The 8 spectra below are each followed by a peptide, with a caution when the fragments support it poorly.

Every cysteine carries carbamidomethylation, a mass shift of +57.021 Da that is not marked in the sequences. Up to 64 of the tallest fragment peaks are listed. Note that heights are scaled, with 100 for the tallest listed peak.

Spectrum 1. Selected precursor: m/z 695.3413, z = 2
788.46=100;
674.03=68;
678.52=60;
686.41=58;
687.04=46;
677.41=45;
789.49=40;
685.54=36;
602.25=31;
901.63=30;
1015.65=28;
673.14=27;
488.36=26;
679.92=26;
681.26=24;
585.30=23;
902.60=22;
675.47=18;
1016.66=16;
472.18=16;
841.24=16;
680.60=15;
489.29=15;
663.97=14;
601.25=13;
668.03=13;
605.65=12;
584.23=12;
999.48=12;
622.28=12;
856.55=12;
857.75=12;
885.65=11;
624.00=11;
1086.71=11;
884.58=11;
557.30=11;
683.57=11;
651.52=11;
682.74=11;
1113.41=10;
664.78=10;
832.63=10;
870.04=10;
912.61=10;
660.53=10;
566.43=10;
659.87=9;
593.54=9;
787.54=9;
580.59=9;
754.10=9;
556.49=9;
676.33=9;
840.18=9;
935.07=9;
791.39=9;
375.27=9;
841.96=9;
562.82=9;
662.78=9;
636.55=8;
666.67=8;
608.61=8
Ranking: no peptide assigned

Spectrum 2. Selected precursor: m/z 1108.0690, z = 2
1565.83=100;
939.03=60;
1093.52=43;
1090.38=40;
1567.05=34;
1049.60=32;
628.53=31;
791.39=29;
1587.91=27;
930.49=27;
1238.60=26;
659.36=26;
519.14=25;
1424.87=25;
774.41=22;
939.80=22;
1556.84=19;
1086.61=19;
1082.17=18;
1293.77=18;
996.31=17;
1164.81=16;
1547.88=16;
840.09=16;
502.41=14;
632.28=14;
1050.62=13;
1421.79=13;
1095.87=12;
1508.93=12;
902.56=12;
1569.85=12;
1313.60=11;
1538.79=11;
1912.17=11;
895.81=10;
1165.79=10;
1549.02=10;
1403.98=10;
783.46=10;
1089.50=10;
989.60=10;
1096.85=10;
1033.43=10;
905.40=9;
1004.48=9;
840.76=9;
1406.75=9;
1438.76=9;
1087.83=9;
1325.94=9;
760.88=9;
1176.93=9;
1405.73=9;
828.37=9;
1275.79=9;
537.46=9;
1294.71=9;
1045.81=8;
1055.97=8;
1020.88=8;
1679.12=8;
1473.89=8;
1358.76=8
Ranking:
  (-nh3)-QINPTLGSQEDFKDLLQSAK (0.99)
Peak labels:
m/z 659.36: y6
m/z 774.41: y7
m/z 902.56: y8
m/z 1049.60: y9
m/z 1164.81: y10
m/z 1293.77: y11
m/z 1421.79: y12
m/z 1508.93: y13
m/z 1565.83: y14
m/z 783.46: y14(2+)
m/z 1679.12: y15
m/z 840.09: y15(2+)
m/z 939.03: y17(2+)
m/z 996.31: y18(2+)
m/z 537.46: b5
m/z 1313.60: b12
m/z 1556.84: b14
m/z 1275.79: y11-18
m/z 1547.88: y14-18
m/z 519.14: b5-18
m/z 632.28: b6-18
m/z 905.40: b9-17
m/z 1033.43: b10-18
m/z 1538.79: b14-18
m/z 1050.62: y9 iso1
m/z 1165.79: y10 iso1
m/z 1294.71: y11 iso1
m/z 1549.02: y14-18 iso1

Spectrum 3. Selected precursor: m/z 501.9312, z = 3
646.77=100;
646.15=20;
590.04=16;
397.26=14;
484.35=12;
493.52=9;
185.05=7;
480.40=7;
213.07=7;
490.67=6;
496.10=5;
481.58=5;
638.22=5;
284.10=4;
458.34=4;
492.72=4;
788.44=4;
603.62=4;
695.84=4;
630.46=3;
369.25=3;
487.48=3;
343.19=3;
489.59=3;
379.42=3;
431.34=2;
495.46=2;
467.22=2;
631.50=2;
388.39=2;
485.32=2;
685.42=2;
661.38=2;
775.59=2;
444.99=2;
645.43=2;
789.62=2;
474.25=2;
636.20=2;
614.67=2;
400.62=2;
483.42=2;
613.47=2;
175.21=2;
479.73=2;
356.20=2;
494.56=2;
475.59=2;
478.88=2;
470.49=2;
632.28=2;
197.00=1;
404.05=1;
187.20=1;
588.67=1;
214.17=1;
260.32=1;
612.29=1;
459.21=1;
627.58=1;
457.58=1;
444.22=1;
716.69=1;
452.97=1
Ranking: no reliable match

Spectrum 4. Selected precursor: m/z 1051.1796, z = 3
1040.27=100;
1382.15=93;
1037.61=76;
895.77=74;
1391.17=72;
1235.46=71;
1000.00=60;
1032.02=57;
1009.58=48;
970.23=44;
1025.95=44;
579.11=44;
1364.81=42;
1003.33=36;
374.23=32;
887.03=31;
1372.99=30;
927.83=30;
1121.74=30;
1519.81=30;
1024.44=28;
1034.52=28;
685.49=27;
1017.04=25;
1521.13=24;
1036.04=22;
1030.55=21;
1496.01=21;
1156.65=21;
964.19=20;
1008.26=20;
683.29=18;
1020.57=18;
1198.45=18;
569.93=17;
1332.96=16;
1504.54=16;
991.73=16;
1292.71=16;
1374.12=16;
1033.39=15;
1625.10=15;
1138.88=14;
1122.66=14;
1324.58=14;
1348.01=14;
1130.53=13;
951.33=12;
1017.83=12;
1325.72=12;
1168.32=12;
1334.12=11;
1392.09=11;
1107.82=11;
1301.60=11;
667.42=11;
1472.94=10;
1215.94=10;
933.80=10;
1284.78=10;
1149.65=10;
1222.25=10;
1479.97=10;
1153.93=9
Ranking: no peptide assigned

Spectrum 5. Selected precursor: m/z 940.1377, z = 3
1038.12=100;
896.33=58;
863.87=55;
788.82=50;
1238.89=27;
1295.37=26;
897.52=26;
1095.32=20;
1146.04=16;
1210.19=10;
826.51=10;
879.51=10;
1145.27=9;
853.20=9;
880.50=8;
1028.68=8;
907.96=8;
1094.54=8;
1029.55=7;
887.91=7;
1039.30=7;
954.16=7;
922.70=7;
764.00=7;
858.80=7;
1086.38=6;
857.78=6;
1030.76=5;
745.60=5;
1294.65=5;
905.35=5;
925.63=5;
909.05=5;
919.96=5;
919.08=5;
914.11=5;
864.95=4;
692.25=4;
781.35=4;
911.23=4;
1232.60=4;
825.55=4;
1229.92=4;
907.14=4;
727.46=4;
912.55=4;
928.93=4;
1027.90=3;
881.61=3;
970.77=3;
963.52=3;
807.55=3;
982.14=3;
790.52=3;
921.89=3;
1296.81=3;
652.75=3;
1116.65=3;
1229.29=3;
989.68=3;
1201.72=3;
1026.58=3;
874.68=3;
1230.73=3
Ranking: no confident match

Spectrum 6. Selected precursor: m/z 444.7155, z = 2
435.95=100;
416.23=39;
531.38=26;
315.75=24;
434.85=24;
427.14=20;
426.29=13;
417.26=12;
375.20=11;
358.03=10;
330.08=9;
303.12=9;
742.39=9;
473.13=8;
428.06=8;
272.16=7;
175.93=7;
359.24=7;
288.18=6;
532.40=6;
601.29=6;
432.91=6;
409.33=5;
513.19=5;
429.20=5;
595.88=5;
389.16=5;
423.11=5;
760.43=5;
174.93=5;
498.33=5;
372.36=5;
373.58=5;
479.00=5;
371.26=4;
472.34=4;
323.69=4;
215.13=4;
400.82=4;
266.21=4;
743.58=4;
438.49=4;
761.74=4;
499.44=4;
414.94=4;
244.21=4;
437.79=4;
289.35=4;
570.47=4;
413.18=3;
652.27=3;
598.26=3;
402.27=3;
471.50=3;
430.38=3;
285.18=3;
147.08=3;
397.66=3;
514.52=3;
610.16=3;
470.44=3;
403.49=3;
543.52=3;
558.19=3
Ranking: not identified

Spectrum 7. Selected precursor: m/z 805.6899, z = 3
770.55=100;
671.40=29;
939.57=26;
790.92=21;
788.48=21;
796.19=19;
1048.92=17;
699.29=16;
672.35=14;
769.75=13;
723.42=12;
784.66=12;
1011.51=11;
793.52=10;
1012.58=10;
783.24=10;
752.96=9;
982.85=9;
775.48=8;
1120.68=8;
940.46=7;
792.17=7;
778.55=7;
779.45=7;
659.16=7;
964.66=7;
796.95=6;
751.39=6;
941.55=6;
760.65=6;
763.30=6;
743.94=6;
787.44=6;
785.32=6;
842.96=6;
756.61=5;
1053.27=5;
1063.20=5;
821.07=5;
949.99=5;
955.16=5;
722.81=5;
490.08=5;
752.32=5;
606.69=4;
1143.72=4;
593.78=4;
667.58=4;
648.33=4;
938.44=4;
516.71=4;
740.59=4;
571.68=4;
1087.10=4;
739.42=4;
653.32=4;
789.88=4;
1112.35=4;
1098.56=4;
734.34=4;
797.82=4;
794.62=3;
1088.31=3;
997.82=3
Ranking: no confident match

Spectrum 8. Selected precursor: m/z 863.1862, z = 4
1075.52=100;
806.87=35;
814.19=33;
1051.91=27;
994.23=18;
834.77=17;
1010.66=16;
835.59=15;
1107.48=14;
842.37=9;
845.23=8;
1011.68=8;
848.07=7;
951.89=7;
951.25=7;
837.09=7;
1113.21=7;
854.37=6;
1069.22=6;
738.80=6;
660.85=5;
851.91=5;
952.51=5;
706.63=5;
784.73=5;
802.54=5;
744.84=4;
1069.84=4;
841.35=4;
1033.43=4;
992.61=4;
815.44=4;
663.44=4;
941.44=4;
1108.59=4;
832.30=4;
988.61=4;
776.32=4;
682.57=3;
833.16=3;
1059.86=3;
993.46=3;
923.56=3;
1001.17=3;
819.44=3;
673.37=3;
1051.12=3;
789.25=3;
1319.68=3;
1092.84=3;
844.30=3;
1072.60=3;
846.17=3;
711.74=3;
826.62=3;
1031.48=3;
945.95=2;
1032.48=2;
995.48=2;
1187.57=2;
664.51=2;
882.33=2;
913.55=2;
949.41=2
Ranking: unassigned

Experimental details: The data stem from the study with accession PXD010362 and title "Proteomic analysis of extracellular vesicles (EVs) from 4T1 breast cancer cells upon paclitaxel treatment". The specimen is from Mus musculus. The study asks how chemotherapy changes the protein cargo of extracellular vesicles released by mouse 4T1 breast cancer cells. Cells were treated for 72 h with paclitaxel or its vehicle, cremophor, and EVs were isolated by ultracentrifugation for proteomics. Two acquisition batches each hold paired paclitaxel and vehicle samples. Instrument: LTQ Orbitrap Elite. The fragment scans are low resolution (about ±0.5 m/z).